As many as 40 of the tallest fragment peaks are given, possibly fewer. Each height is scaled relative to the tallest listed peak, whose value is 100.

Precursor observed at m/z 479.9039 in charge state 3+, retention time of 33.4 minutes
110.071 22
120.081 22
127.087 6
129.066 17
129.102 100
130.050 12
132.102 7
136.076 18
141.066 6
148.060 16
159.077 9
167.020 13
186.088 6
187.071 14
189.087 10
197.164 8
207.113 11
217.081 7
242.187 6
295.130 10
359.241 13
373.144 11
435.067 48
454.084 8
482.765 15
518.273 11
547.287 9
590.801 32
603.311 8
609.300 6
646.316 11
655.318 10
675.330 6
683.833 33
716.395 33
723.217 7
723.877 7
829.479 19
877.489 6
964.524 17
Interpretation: AGESESNLRKAFE 0.99
Calculated monoisotopic mass: 1436.6896 Da
Mass error: +0.2 ppm
Intensity explained: 33%
Protein match: Transitional endoplasmic reticulum ATPase (VCP, P55072)
Organism: Homo sapiens
Precursor neutral mass: 1436.690 Da
Peak assignments: immonium F (120.081); b2 (129.066); y1-H2O (130.050); y1 (148.060); y2 (295.130); y8(2+) (482.765); y9(2+) (547.287); y10(2+) (590.801); y11-H2O(2+) (646.316); y11(2+) (655.318); y12(2+) (683.833); y7 (877.489); y8 (964.524)

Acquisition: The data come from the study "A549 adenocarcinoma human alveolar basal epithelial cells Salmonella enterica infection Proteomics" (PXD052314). Organisms in this study: Escherichia coli and Homo sapiens. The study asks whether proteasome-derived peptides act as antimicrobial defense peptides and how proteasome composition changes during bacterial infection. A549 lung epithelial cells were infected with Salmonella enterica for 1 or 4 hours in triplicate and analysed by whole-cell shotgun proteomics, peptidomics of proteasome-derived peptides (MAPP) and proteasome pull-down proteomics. The sample: strain: A549; material: cells. Undigested sample; no protease applied. The spectra come from Orbitrap Exploris 480, and fragmentation was by HCD.